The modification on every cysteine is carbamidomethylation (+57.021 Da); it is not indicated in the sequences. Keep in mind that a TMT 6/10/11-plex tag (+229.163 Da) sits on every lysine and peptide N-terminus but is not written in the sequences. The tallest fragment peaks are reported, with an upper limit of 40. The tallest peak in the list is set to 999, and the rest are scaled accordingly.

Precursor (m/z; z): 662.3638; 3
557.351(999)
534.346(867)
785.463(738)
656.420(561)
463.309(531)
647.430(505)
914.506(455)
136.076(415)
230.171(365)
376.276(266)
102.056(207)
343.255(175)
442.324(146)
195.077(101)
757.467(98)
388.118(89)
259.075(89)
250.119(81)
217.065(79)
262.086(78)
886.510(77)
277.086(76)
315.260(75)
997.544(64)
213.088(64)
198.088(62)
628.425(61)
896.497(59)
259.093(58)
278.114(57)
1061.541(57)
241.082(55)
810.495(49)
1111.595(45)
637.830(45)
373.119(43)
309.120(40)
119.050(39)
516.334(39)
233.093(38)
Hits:
  LVDVEEM[Oxidation]NYLASK, secure, 99%
Mods: oxidation on M7; Elemental formula: C82[13C]8H147N17[15N]2O28S; Calculated mass: 1984.0593 Da; Mass error: +5.2 ppm; Explained intensity: 92%; Source protein: Long-chain-fatty-acid--CoA ligase 1 (Acsl1, P41216); Location: 492-504
Identified fragments:
- immonium E, 102.056
- immonium Y, 136.076
- tag ion, 230.171
- EE-18 internal, 241.082
- NY-28 internal, 250.119
- EM[Oxidation]-18 internal, 259.075
- EE internal, 259.093
- M[Oxidation]N internal, 262.086
- EM[Oxidation] internal, 277.086
- NY internal, 278.114
- a1, 315.260
- b1, 343.255
- y1, 376.276
- b2, 442.324
- y2, 463.309
- y3-18, 516.334
- y3, 534.346
- b3, 557.351
- a4, 628.425
- y4, 647.430
- b4, 656.420
- a5, 757.467
- b5, 785.463
- y5, 810.495
- a6, 886.510
- b6-18, 896.497
- b6, 914.506
- b7-64, 997.544
- b7, 1061.541

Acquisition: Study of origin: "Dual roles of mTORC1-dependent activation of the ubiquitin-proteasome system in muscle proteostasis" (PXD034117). Sample: Mus musculus. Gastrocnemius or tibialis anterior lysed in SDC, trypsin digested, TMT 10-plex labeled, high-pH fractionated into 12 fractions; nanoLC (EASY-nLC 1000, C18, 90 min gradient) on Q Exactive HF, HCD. The sample: material: skeletal muscle. Peptides were produced with trypsin as the protease. Which instrument? Q Exactive HF.